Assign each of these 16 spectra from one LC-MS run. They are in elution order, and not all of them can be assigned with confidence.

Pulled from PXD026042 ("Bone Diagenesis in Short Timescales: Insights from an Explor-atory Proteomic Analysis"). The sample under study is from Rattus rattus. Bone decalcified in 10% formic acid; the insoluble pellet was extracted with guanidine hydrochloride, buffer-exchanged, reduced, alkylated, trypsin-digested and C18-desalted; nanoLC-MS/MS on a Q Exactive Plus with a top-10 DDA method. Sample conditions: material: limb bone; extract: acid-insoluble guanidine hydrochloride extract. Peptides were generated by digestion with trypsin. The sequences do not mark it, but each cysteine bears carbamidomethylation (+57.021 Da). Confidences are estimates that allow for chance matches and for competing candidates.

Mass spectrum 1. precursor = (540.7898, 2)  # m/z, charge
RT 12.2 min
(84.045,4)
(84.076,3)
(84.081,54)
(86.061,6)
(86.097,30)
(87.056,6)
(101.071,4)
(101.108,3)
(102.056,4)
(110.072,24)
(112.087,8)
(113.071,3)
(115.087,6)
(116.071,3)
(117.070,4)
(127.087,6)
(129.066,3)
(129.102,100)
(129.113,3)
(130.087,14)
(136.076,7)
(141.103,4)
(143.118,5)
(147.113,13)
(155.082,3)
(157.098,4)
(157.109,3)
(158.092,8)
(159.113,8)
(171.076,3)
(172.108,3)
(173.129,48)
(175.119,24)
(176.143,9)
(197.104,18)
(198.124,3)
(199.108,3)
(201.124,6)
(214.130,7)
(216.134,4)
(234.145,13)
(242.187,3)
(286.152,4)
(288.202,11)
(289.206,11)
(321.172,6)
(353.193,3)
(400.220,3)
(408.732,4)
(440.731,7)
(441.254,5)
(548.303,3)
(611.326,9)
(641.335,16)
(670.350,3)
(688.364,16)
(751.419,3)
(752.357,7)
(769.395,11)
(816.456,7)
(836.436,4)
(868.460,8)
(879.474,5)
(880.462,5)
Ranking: unknown

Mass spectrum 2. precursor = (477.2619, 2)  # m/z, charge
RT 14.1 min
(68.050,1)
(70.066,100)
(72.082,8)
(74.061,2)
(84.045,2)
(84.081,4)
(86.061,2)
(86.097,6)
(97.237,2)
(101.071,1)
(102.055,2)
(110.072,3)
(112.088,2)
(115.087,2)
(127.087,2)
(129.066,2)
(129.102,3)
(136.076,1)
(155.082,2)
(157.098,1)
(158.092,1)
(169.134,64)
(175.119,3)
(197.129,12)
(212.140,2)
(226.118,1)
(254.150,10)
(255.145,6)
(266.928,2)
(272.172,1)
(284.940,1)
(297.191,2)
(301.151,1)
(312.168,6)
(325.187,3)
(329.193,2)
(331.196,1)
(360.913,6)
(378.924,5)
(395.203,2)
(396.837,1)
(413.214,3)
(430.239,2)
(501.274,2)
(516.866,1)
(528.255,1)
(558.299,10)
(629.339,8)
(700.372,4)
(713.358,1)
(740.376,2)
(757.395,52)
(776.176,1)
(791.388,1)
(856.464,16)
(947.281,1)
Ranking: no reliable match

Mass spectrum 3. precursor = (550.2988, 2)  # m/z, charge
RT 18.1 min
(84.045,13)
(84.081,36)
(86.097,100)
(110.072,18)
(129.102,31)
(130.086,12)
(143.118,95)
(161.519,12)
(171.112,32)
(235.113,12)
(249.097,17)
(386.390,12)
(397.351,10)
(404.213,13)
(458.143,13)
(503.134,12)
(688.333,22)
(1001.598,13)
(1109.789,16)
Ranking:
1. AVIQHFQEK 60%
Ions assigned:
404.213 y3
688.333 y5
171.112 b2
129.102 y1-18
130.086 y1-17
143.118 a2
84.045 imm(E-18)
84.081 imm(K-17)
86.097 imm(L/I)
110.072 imm(H)

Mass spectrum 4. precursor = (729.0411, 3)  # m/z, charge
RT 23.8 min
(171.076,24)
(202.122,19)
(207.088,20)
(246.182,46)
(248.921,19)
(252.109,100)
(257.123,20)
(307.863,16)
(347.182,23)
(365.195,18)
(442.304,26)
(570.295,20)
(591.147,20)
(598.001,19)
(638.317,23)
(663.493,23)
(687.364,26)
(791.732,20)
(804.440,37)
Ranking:
1. HNLYTCEVVHKTSSSPVVK 90%
Mods: only the fixed ones | Precursor mass error: +0.8 ppm | Share of listed intensity explained: 48% | Bond coverage: 5 of 18 | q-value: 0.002
Ions assigned:
246.182 y2
442.304 y4
804.440 y8
252.109 b2
365.195 b3
347.182 b3-18

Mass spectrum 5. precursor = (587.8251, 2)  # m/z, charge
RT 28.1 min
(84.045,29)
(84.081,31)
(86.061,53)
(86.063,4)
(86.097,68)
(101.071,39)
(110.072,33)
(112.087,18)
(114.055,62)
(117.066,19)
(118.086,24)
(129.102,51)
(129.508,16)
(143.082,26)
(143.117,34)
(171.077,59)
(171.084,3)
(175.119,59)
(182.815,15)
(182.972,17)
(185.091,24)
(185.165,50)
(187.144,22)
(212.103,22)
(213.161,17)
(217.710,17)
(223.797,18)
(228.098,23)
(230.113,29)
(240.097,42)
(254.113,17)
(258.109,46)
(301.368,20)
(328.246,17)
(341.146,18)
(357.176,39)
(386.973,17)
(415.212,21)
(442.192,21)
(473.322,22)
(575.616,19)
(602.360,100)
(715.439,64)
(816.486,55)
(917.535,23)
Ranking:
1. (ac)-AGSTTIEAVKR 99%
Mods: acetylation on the N-terminus | Precursor mass error: +0.3 ppm | Share of listed intensity explained: 58% | Bond coverage: 8 of 10 | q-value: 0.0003
Ions assigned:
175.119 y1
473.322 y4
602.360 y5
715.439 y6
816.486 y7
917.535 y8
114.055 b1
171.077 b2
258.109 b3
240.097 b3-18
341.146 b4-18
442.192 b5-18
86.061 a1
143.082 a2
230.113 a3
84.045 imm(E-18)
84.081 imm(K-17)
86.097 imm(L/I)
112.087 imm(R-17)

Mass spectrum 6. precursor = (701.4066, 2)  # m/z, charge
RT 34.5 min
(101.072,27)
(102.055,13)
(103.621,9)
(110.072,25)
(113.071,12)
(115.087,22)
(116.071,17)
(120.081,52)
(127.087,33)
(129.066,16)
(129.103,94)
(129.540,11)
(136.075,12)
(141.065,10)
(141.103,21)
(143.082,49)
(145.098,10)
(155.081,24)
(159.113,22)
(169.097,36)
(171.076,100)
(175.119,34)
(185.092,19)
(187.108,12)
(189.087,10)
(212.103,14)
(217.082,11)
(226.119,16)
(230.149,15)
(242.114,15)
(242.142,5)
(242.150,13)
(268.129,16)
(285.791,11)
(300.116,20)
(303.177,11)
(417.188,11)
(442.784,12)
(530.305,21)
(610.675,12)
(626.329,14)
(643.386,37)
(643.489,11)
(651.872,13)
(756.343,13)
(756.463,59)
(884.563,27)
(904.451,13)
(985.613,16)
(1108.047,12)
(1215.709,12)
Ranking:
1. VSETTKLLNLQR 99%
Mods: none | Precursor mass error: -0.1 ppm | Share of listed intensity explained: 32% | Bond coverage: 9 of 11 | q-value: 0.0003
Ions assigned:
175.119 y1
303.177 y2
530.305 y4
643.386 y5
756.463 y6
884.563 y7
442.784 y7(2+)
985.613 y8
1215.709 y10
651.872 y11(2+)
187.108 b2
169.097 b2-18
159.113 a2
101.072 imm(Q)
102.055 imm(E)

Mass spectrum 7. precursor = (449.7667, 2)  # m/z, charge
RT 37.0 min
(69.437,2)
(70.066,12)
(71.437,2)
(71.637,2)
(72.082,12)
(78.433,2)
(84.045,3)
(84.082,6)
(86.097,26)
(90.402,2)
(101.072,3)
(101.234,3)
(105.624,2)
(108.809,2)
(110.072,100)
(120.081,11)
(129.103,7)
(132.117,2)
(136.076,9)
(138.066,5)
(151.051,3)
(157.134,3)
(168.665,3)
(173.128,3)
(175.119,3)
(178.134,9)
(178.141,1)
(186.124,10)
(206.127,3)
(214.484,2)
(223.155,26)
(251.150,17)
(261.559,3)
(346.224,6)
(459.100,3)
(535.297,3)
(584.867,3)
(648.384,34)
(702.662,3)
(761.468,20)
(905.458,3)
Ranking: no peptide assigned

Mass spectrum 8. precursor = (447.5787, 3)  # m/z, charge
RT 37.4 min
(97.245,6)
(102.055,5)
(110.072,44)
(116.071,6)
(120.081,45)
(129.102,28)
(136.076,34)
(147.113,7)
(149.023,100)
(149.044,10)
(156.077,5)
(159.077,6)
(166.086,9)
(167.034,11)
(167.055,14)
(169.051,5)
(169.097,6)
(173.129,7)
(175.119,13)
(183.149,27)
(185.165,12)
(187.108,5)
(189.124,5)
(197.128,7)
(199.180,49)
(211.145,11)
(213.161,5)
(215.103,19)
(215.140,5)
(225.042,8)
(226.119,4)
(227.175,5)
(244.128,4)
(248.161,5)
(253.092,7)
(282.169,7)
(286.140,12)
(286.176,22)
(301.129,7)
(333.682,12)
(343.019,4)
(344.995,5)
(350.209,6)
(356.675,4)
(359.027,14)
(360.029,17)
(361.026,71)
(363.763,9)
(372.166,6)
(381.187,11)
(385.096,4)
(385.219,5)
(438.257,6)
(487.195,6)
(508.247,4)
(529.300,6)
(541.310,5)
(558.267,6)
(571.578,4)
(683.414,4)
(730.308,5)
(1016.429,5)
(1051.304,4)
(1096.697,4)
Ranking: no reliable match

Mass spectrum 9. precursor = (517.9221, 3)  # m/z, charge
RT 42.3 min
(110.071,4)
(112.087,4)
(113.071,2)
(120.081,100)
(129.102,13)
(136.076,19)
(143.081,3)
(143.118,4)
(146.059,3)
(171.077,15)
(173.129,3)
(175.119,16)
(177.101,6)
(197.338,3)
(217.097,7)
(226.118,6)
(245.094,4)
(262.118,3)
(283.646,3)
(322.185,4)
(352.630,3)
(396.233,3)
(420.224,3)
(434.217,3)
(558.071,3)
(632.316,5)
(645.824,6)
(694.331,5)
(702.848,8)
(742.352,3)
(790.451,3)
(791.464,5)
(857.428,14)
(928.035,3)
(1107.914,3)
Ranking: unassigned

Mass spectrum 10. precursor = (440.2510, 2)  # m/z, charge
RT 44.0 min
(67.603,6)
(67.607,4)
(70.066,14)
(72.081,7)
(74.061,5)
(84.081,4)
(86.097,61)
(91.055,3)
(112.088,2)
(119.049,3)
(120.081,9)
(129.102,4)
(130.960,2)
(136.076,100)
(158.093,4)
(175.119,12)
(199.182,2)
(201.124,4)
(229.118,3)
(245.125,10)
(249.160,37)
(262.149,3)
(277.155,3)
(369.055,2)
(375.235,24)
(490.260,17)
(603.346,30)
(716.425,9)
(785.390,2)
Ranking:
1. YLIESVR 70%
Ions assigned:
175.119 y1
490.260 y4
603.346 y5
716.425 y6
277.155 b2
158.093 y1-17
249.160 a2
72.081 imm(V)
86.097 imm(L/I)
112.088 imm(R-17)
136.076 imm(Y)

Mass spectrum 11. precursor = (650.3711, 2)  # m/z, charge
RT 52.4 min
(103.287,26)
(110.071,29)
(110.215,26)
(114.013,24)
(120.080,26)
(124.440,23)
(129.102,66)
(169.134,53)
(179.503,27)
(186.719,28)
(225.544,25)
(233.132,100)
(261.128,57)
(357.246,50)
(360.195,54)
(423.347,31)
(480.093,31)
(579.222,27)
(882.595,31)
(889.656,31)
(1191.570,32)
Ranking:
1. M(ox)IVIELGGNPLK 50%
Ions assigned:
357.246 y3
261.128 b2
360.195 b3
129.102 y1-18
233.132 a2

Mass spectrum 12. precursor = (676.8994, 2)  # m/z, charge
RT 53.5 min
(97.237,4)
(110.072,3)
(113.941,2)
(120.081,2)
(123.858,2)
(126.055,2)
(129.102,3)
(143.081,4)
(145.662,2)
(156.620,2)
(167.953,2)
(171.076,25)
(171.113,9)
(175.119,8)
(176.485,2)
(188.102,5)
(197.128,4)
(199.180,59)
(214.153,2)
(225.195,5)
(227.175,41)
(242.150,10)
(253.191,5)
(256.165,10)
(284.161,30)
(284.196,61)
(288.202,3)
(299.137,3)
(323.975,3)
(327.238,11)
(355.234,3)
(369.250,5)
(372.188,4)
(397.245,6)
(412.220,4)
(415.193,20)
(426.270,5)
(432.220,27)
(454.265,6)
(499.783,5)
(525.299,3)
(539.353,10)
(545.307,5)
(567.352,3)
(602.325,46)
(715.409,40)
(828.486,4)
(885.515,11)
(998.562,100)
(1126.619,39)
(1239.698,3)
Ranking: none found

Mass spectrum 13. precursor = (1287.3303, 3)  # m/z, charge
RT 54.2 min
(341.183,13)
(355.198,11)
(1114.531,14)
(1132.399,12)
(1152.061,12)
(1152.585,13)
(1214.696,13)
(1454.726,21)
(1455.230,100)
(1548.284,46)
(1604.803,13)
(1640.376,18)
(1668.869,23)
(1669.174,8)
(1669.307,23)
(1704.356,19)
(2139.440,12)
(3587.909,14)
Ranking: unassigned

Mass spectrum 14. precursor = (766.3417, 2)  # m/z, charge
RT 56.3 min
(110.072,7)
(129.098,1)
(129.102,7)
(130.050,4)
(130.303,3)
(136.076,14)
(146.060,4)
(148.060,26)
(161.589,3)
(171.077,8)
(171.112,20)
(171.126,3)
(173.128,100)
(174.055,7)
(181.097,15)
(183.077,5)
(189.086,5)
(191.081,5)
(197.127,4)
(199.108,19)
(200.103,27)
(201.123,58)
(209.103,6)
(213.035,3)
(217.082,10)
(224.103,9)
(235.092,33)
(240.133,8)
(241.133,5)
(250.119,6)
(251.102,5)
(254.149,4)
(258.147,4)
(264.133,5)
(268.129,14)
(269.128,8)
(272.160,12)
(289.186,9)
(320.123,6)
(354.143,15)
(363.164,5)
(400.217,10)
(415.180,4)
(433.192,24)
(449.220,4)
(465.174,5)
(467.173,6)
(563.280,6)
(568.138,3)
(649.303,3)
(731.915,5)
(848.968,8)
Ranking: unassigned

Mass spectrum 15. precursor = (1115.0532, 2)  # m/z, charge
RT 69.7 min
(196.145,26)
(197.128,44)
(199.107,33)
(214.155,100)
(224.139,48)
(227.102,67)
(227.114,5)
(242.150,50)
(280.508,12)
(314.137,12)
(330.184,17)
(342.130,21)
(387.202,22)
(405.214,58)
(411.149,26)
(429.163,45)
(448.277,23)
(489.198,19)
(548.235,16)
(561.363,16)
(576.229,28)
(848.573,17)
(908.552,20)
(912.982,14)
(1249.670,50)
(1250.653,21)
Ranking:
1. QLYPESDFPEDFSILTTVK 90%
Mods: none | Precursor mass error: +1.3 ppm | Share of listed intensity explained: 76% | Bond coverage: 6 of 18 | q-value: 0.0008
Ions assigned:
448.277 y4
561.363 y5
908.552 y8
1249.670 y11
242.150 b2
405.214 b3
224.139 b2-18
387.202 b3-18
214.155 a2
199.107 int. PE-28
227.102 int. PE
314.137 int. PES
342.130 int. PED
429.163 int. PESD
489.198 int. DFPE
576.229 int. PESDF

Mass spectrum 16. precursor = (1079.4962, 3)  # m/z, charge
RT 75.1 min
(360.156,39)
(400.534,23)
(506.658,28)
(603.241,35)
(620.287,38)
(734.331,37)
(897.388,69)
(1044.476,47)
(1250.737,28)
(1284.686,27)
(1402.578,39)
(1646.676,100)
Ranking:
1. TAGYGINILGM(ox)DPLGTPFDNEFYNGLCDR 60%
Ions assigned:
620.287 y5
734.331 y6
897.388 y7
1044.476 y8
1402.578 y11
1646.676 y13
360.156 int. PFD
603.241 int. PFDNE